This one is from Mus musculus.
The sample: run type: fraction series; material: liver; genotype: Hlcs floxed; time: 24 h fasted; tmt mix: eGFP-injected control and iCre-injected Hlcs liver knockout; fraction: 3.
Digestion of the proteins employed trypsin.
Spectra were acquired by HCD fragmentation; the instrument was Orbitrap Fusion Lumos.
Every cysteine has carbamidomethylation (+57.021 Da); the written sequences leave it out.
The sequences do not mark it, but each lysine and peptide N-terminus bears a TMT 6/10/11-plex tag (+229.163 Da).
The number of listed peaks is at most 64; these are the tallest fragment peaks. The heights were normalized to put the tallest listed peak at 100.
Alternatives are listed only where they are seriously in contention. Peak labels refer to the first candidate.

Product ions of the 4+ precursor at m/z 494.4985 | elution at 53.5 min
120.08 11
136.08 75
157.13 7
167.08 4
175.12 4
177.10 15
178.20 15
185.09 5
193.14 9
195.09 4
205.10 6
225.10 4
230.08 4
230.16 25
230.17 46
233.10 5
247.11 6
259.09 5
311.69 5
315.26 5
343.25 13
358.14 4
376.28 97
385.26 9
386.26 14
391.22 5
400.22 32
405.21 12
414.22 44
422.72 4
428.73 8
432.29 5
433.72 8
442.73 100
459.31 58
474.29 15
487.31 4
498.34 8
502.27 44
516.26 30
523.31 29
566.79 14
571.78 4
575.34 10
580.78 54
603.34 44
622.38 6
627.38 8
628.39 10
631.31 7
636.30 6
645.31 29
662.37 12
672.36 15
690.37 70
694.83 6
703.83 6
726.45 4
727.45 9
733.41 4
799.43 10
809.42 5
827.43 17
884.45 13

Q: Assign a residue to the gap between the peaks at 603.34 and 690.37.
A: The gap amounts to 87.03; the matching residue is serine (S) at residue mass 87.03.

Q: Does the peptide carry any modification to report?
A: Yes - oxidation on M11.

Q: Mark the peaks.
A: 376.28 y1 +K, 523.31 y2 +M[Oxidation], 343.25 b1 +L, 474.29 b2 +M, 603.34 b3 +E, 690.37 b4 +S, 827.43 b5 +H, 414.22 b5^2+, 884.45 b6 +G, 442.73 b6^2+, 516.26 b7^2+ +F, 580.78 b8^2+ +E, 645.31 b9^2+ +E, 459.31 y2-64, 622.38 y3-64, 672.36 b4-18, 809.42 b5-18, 405.21 b5-18^2+, 433.72 b6-18^2+, 571.78 b8-18^2+, 636.30 b9-18^2+, 315.26 a1, 575.34 a3, 662.37 a4, 799.43 a5, 177.10 GF-28 internal, 195.09 HG internal, 205.10 GF internal, 225.10 SH internal, 259.09 EE internal, 120.08 F immonium, 136.08 Y immonium, 230.17 whole tag

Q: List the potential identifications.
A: LMESHGFEEYM[Oxidation]K [99%]

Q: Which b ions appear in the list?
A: b1, b2, b3, b4, b5, b6, b7, b8 and b9.

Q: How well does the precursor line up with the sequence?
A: The expected m/z is 494.4981, making the error +0.8 ppm.

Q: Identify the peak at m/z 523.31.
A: Assignment for m/z 523.31: y2, i.e. the last 2 residues (MK), charge 1+.

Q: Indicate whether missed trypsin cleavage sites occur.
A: Zero missed sites.